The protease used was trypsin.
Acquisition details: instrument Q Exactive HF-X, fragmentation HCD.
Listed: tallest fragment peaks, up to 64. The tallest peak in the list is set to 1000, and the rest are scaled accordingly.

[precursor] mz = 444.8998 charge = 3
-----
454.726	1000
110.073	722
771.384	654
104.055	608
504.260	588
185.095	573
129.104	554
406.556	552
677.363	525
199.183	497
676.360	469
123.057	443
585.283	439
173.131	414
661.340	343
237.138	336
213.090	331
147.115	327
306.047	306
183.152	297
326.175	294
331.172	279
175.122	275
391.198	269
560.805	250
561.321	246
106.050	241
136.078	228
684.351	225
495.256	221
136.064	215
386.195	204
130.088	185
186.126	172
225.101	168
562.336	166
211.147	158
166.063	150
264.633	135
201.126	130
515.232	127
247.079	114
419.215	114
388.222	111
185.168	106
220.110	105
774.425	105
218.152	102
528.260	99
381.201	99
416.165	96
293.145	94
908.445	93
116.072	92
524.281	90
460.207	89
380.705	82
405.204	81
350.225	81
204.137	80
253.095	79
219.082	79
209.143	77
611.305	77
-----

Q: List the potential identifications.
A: DPIVHSVGHSER
P(correct): 0.99
Other possibilities: none close

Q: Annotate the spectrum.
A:
* 175.122 = y1
* 391.198 = y3
* 528.260 = y4
* 264.633 = y4++
* 585.283 = y5
* 293.145 = y5++
* 684.351 = y6
* 771.384 = y7
* 386.195 = y7++
* 908.445 = y8
* 454.726 = y8++
* 504.260 = y9++
* 560.805 = y10++
* 406.556 = y11+++
* 213.090 = b2
* 326.175 = b3
* 495.256 = y9-H2O++
* 185.095 = a2
* 350.225 = IVH internal
* 110.073 = imm(H)